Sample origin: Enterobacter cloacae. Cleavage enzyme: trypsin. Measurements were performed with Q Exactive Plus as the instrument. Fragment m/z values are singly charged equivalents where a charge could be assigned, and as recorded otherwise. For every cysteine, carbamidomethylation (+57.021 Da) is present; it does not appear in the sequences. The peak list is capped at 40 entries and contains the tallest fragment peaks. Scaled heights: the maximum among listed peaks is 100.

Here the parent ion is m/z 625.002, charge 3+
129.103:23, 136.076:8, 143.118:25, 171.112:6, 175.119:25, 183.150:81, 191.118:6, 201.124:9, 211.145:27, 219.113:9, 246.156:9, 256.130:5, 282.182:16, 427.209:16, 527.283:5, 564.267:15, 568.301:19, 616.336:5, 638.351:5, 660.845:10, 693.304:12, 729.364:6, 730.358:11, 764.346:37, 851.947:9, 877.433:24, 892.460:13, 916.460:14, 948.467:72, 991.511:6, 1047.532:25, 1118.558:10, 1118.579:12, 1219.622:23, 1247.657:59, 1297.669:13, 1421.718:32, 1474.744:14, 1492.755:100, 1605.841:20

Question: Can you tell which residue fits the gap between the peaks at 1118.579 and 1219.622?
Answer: The gap amounts to 101.043; the matching residue is threonine (T) at residue mass 101.048.

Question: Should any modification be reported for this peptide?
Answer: The answer is no.

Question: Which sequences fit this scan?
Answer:
- GIPIATTTAVALAEHHDR - almost certain

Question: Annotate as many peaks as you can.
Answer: 1492.755: y14, 183.150: internal-IP-CO, 948.467: y8, 764.346: y6, 1421.718: y13, 211.145: internal-IP, 1047.532: y9, 143.118: a2, 175.119: y1, 877.433: y7, 1219.622: y11, 1605.841: y15, 568.301: y16^3+, 427.209: y3, 282.182: internal-PIA, 564.267: y4, 1474.744: y14-H2O, 693.304: y5, 1118.579: y10, 660.845: y12^2+, 851.947: y16^2+, 171.112: b2